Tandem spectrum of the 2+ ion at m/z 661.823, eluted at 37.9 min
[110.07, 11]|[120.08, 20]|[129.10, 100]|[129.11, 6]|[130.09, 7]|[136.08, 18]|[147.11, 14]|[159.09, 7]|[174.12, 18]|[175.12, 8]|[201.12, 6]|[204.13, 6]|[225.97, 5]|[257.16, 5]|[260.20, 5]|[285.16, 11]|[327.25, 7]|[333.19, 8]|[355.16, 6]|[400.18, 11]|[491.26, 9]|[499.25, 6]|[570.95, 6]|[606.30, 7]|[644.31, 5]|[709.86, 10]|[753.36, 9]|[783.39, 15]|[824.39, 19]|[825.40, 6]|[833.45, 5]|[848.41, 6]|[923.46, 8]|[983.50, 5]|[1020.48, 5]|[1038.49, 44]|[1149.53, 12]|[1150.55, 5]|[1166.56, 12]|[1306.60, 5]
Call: [Carbamidomethyl]-VQDVAFDSAWK, probability 0.80
Fragment ions: 147.11 = y1 | 333.19 = y2 | 491.26 = y4 | 753.36 = y6 | 824.39 = y7 | 923.46 = y8 | 1038.49 = y9 | 1166.56 = y10 | 285.16 = b2 | 400.18 = b3 | 499.25 = b4 | 130.09 = y1-NH3 | 1020.48 = y9-H2O | 1149.53 = y10-NH3 | 129.10 = a1 | 257.16 = a2 | 120.08 = immonium F | 159.09 = immonium W

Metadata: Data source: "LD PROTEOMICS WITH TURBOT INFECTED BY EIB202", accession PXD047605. Organism(s): Scophthalmus maximus. The sample: material: liver lipid droplets; time: 48 hours post-injection; treatment: PBS injection (control). Digestion was done with trypsin. Instrument used: Q Exactive HF. Fragmentation used: HCD.